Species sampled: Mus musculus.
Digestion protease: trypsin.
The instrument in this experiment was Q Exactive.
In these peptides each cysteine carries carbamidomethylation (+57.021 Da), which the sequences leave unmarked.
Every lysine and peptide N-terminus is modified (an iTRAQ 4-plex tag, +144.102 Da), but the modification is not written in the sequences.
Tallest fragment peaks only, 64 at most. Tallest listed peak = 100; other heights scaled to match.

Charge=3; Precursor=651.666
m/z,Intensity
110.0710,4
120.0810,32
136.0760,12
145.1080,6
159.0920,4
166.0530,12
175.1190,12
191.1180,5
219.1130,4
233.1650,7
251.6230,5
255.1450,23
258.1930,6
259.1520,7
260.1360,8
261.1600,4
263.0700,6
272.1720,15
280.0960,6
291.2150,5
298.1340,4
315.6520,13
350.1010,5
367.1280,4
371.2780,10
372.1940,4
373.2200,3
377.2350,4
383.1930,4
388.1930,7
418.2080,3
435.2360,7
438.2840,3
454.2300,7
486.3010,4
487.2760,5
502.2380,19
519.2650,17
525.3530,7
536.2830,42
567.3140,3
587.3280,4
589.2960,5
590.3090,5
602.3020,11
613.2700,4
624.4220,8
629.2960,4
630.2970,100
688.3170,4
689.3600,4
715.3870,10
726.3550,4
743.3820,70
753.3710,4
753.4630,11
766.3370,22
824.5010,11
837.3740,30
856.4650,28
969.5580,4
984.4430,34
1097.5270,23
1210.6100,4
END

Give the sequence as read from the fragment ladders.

The precursor appears at m/z 651.666 with charge 3+; its neutral mass is 1951.976 Da.

y ions in order from the C-terminus, measured from water plus a proton (19.018):
y1 175.1190: +156.1012 = R
y2 272.1720: +97.0530 = P
y3 435.2360: +163.0640 = Y
y4 536.2830: +101.0470 = T
y6 766.3370: +230.0540 = a mass that would fit D + D
y7 837.3740: +71.0370 = A
y8 984.4430: +147.0690 = F
y9 1097.5270: +113.0840 = L/I
y10 1210.6100: +113.0830 = L/I
MH+ exceeds the last y ion by 742.37, corresponding to a gap (residues unknown)

b series, N-terminal residue first, counted from a proton (1.007):
b1 259.1520: +258.1447 = N with the terminal +144.10
b2 388.1930: +129.0410 = E
b3 502.2380: +114.0450 = N
b4 630.2970: +128.0590 = Q
b5 743.3820: +113.0850 = L/I
b6 856.4650: +113.0830 = L/I
b7 969.5580: +113.0930 = L/I

Partial sequence: NENQLLLFA[230.0540]TYPR. I and L are not distinguished.

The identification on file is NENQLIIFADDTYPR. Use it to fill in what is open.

230.0540: DD, 230.054 by calculation
Total: 1951.976 Da calculated, 1951.976 Da from the precursor.

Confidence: 99%
Fragment ions: [(630.2970, "b4"), (743.3820, "b5"), (536.2830, "y4"), (984.4430, "y8"), (120.0810, "immonium F"), (837.3740, "y7"), (856.4650, "b6"), (1097.5270, "y9"), (255.1450, "y2-NH3"), (766.3370, "y6"), (502.2380, "b3"), (272.1720, "y2"), (136.0760, "immonium Y"), (175.1190, "y1"), (602.3020, "a4"), (715.3870, "a5"), (435.2360, "y3"), (233.1650, "IF-CO internal"), (388.1930, "b2"), (259.1520, "b1"), (145.1080, "whole tag"), (191.1180, "FA-CO internal"), (726.3550, "b5-NH3"), (613.2700, "b4-NH3"), (969.5580, "b7"), (261.1600, "IF internal"), (1210.6100, "y10"), (219.1130, "FA internal"), (418.2080, "y3-NH3")]